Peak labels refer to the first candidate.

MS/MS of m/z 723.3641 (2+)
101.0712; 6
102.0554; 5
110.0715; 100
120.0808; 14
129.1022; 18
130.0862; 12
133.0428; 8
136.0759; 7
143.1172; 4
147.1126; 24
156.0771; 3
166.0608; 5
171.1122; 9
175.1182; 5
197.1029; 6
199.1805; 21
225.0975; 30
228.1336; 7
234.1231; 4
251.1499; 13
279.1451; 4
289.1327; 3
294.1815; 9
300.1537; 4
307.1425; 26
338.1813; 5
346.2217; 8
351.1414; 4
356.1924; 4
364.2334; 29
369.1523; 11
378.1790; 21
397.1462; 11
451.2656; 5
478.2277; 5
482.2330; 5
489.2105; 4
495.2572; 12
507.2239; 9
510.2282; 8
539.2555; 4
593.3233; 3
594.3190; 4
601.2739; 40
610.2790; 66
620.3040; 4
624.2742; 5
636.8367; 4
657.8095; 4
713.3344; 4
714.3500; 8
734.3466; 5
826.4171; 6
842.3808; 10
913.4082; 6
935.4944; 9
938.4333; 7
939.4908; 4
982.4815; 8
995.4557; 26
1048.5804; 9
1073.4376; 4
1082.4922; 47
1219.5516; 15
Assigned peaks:
* 102.0554 = immonium E
* 110.0715 = immonium H
* 120.0808 = immonium F
* 129.1022 = y1-H2O
* 130.0862 = y1-NH3
* 133.0428 = immonium C(cam)
* 147.1126 = y1
* 197.1029 = internal-HS-CO
* 199.1805 = a2
* 225.0975 = internal-HS
* 228.1336 = internal-NL
* 251.1499 = internal-IH
* 289.1327 = y2-H2O
* 307.1425 = y2
* 338.1813 = internal-IHS
* 346.2217 = b3-H2O
* 364.2334 = b3
* 378.1790 = y3
* 451.2656 = b4
* 489.2105 = y4-H2O
* 507.2239 = y4
* 601.2739 = y11-H2O++
* 610.2790 = y11++
* 620.3040 = y5
* 657.8095 = y12-H2O++
* 714.3500 = precursor-H2O++
* 734.3466 = y6
* 826.4171 = b8
* 938.4333 = y8
* 939.4908 = b9
* 995.4557 = y9
* 1082.4922 = y10
* 1219.5516 = y11
Putative IDs:
1. IIHSGGFNLEAC(+57.02)K 0.99
Mods: carbamidomethylation on C12; Error: +0.3 ppm; Matched intensity: 76%; From protein: Guanine nucleotide-binding protein G(z) subunit alpha (GNAZ, P19086); Residues: 55-67; Taxon: Homo sapiens; Measured neutral mass: 1444.714 Da

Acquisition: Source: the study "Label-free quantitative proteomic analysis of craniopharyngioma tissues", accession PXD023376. The analysed material came from Homo sapiens. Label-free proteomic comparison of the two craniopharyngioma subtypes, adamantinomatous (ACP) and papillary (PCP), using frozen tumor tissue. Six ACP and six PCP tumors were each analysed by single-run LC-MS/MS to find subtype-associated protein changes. The sample: material: tumor tissue; clinical group: adamantinomatous craniopharyngioma. enzyme=trypsin. Instrument and fragmentation method: Q Exactive Plus, HCD.